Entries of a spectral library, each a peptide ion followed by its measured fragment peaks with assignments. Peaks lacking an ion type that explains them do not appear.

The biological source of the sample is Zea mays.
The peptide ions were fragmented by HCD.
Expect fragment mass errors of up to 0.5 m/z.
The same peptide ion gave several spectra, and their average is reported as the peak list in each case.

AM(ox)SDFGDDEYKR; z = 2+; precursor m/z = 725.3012
175.1 | 0.391 "y1"
466.2 | 0.211 "y3"
540.2 | 0.057 "a5"
595.3 | 0.332 "y4"
710.3 | 0.436 "y5"
882.3 | 0.907 "y7"
1029.4 | 0.702 "y8"
1030.4 | 0.402 "y8 13C"
1144.4 | 0.305 "y9"
1231.5 | 1.000 "y10"
1232.5 | 0.593 "y10 13C"
Match confidence: confident, 99%